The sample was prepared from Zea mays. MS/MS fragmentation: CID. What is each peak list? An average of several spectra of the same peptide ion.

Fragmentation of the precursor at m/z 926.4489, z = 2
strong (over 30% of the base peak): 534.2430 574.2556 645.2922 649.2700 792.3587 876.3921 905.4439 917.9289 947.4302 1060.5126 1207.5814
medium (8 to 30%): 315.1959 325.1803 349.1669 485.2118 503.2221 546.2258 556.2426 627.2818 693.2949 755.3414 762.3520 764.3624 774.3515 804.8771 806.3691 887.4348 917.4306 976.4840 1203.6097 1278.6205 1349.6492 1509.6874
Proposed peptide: VGSVC(cam)AAFLANIDGQSDK 0.99
Modifications: carbamidomethylation on C5
Elemental formula: C78H126N22O28S
Monoisotopic mass: 1850.8833 Da
Intensity explained: 94%
Bonds covered: 12 of 17
Labelled peaks: 325.1803 b(4)-H2O | 349.1669 y(3) | 485.2118 b(5)-H2O | 503.2221 b(5) | 534.2430 y(5) | 556.2426 b(6)-H2O | 574.2556 b(6) | 627.2818 b(7)-H2O | 645.2922 b(7) | 649.2700 y(6) | 755.3414 y(14)²⁺ | 762.3520 y(7) | 764.3624 a(8) | 774.3515 b(8)-H2O | 792.3587 b(8) | 804.8771 y(15)²⁺ | 876.3921 y(8) | 887.4348 b(9)-H2O | 905.4439 b(9) | 917.4306 precursor-H2O²⁺ | 917.9289 precursor-NH3²⁺ | 947.4302 y(9) | 976.4840 b(10) | 1060.5126 y(10) | 1203.6097 b(12) | 1207.5814 y(11) | 1278.6205 y(12) | 1349.6492 y(13) | 1509.6874 y(14)